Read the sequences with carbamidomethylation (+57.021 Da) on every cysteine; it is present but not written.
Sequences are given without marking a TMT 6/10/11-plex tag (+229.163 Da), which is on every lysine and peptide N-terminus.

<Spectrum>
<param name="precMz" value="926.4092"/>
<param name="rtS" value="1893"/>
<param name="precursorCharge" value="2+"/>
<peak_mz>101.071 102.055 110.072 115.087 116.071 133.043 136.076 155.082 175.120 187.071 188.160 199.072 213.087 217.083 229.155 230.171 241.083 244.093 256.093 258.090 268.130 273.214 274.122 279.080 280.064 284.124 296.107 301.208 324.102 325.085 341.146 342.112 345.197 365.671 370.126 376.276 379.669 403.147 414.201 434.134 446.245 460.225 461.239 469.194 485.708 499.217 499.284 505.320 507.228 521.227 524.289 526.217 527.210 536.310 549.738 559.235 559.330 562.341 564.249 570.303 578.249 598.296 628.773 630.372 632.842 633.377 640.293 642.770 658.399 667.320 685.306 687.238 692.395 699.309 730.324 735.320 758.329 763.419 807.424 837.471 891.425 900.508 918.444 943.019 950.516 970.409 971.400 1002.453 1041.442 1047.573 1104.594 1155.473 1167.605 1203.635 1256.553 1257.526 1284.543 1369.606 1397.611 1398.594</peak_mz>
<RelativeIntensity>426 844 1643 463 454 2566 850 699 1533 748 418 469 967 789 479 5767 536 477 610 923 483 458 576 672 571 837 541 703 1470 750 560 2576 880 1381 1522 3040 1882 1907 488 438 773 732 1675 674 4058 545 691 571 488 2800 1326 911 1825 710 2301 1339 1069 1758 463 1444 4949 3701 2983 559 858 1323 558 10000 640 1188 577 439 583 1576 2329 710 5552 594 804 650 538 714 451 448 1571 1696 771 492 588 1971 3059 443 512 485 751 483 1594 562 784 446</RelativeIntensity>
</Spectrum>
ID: ACHCPDAGGELICY
Conf.: 99%
Chemical formula: C74[13C]4H119N20[15N]O25S3
Monoisotopic mass: 1850.7953 Da
Intensity explained: 46%
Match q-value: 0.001
Protein's organism: Homo sapiens
Order not fixed by the main ion series: P5-D6, C13-Y14
Annotated peaks: b10²⁺ = 642.770, cleaved tag = 230.171, b4 = 758.329, b9²⁺ = 578.249, b3 = 598.296, b7²⁺ = 521.227, y2 = 342.112, imm(C(cam)) = 133.043, b8²⁺ = 549.738, internal PDAGGE = 527.210, b6 = 970.409, b2 = 461.239, imm(H) = 110.072, b10 = 1284.543, b11²⁺ = 699.309, y2-H2O = 324.102, a3 = 570.303, imm(Y) = 136.076, imm(E) = 102.055, internal PDA = 284.124, b11 = 1397.611, b1 = 301.208, b7 = 1041.442, internal PDAG = 341.146, internal DAG = 244.093, a1 = 273.214

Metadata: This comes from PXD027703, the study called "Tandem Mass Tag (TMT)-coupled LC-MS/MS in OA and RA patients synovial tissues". This sample is of Homo sapiens origin. Enzyme: trypsin. Acquisition details: instrument Q Exactive, fragmentation HCD.